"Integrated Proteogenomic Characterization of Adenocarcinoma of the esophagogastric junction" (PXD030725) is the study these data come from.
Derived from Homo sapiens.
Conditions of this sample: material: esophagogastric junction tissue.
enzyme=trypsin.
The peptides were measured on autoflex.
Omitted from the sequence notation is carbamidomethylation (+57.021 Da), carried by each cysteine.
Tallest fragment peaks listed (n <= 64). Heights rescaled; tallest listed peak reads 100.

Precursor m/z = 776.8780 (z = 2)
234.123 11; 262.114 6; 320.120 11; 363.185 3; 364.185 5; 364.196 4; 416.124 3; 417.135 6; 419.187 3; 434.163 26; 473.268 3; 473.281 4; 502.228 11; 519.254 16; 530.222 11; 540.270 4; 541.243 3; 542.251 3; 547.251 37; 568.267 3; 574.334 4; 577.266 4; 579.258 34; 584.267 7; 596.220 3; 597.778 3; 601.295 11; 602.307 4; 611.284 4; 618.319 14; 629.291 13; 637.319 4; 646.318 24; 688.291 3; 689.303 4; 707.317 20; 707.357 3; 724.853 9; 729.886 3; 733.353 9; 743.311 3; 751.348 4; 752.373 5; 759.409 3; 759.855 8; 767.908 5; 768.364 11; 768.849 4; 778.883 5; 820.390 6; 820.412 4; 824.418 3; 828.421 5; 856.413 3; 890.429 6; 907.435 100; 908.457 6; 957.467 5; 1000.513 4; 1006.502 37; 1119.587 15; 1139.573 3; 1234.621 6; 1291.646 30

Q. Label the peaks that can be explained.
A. 907.435 (y8); 547.251 (b5); 1006.502 (y9); 579.258 (y5); 1291.646 (y12); 434.163 (b4); 646.318 (b6); 707.317 (y6); 519.254 (a5); 1119.587 (y10); 618.319 (a6); 629.291 (b6-NH3); 234.123 (a2); 768.364 (precursor-NH3^2); 530.222 (b5-NH3); 733.353 (b7); 417.135 (b4-NH3); 1234.621 (y11); 262.114 (b2); 957.467 (b9-NH3); 828.421 (b8-H2O); 820.412 (y7); 689.303 (y6-H2O); 637.319 (y12-H2O^2); 363.185 (y3)

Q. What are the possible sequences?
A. NFGDLVSIQSESEK
Est. probability: 0.99

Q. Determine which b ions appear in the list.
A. b2, b4, b5, b6 and b7.

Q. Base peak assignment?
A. The ion observed at m/z 907.435 is y8. It represents the last 8 residues (SIQSESEK), charge 1+.

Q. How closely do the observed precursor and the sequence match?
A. Taking 776.8781 as the calculated m/z, the error equals -0.1 ppm.

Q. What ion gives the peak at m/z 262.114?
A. You are looking at b2 at m/z 262.114, which corresponds to the first 2 residues (NF), charge 1+.